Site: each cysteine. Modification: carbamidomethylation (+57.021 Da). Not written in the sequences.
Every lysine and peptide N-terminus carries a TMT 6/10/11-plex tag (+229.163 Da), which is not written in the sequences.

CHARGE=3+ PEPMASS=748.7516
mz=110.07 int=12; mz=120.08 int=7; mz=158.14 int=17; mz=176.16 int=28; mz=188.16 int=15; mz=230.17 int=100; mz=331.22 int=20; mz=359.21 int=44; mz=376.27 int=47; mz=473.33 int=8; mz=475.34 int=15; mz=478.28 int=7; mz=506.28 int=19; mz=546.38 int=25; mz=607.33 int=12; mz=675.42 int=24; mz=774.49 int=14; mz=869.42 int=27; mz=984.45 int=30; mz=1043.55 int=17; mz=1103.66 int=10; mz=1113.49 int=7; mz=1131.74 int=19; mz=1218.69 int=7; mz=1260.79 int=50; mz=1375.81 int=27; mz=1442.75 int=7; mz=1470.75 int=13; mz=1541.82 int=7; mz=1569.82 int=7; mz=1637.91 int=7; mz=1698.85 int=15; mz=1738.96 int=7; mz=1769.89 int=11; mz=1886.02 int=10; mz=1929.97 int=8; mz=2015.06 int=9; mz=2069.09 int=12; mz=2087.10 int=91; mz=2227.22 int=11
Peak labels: 230.17 = tag ion, 1260.79 = y7, 376.27 = y1, 359.21 = b1, 984.45 = b6, 869.42 = b5, 1375.81 = y8, 546.38 = y3, 675.42 = y4, 331.22 = a1, 506.28 = b2, 1131.74 = y6, 475.34 = y2, 1698.85 = b10, 774.49 = y5, 1470.75 = b8, 607.33 = b3, 1769.89 = b11, 1886.02 = y12, 1569.82 = b9, 1541.82 = a9, 120.08 = imm F, 1738.96 = y11, 1637.91 = y10, 1442.75 = a8, 478.28 = a2, 1113.49 = b7
Top hit: EFTFDDEKVEAVK, secure
Mods: only the fixed ones
Theoretical neutral mass: 2243.2294 Da
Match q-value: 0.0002
From protein: DUF4476 domain-containing protein (NEMVEDRAFT_v1g244111, A7SBE4)
Species: Nematostella vectensis

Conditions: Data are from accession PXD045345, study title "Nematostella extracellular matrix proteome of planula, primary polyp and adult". Origin (species): Nematostella vectensis. Sample details: material: decellularized mesoglea (extracellular matrix). enzyme=trypsin. Source instrument: Q Exactive.